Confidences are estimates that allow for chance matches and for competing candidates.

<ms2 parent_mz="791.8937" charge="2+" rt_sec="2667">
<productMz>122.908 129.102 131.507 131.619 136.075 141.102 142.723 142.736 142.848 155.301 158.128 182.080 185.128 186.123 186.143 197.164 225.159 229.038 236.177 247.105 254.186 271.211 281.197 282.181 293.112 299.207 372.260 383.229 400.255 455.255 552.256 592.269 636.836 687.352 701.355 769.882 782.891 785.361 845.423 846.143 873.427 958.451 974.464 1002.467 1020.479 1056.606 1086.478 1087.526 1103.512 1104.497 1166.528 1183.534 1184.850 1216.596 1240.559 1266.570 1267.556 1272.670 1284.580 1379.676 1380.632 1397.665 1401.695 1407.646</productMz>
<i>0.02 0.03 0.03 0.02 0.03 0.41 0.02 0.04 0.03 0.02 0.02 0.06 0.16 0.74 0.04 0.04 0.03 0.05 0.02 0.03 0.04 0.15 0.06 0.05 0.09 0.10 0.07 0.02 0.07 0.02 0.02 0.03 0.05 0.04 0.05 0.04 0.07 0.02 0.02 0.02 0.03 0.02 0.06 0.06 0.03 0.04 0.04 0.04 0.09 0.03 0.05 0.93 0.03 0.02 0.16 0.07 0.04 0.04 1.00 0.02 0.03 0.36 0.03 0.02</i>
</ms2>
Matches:
1. [Carbamidomethyl]-KITPGARGAFSEEY (confidence 60%)
2. K[Carbamidomethyl]ITPGARGAFSEEY (confidence 30%)
Same sequence; the site is what is uncertain.
Taxon: Homo sapiens; Precursor neutral mass: 1581.773 Da
Peak assignments under the best match: 136.075: immonium Y, 158.128: a1, 182.080: y1, 186.123: b1, 271.211: a2, 281.197: b2-H2O, 282.181: b2-NH3, 293.112: y2-H2O, 299.207: b2, 372.260: a3, 383.229: b3-NH3, 400.255: b3, 592.269: y11²⁺, 636.836: b12²⁺, 701.355: b13²⁺, 782.891: precursor-H2O²⁺, 1086.478: y10, 1183.534: y11, 1266.570: y12-H2O, 1267.556: y12-NH3, 1272.670: b12, 1284.580: y12, 1380.632: y13-NH3, 1397.665: y13, 1401.695: b13

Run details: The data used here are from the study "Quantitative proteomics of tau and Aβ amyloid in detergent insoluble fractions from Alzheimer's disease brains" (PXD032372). The sample was obtained from Homo sapiens. The sample: material: frontal cortex; clinical group: Alzheimer's disease. Digestion was done with Lys-N. Fragment spectra were generated by HCD and measured on Orbitrap Eclipse.